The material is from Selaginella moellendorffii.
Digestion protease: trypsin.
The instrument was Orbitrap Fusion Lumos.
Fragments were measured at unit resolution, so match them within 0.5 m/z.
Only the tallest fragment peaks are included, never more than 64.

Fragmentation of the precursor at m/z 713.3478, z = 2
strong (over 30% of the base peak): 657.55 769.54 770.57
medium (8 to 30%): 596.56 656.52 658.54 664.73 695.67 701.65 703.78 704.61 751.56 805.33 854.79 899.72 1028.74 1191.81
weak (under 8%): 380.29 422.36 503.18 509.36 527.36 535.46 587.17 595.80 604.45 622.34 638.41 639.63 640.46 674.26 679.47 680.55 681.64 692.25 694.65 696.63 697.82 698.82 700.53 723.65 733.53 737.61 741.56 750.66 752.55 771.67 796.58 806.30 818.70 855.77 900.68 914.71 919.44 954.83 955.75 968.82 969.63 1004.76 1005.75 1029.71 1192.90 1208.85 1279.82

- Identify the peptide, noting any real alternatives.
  {"FSYEEIPDNLAK": "very strong"}

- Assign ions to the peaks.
  380.29 b3-H2O, 509.36 b4-H2O, 527.36 b4, 596.56 y10++, 638.41 b5-H2O, 656.52 b5, 657.55 y6, 658.54 y6 isotope, 704.61 p-H2O++, 741.56 a6, 751.56 b6-H2O, 769.54 b6, 770.57 y7, 771.67 y7 isotope, 899.72 y8, 900.68 y8 isotope, 1028.74 y9, 1029.71 y9 isotope, 1191.81 y10, 1192.90 y10 isotope, 1208.85 b10, 1279.82 b11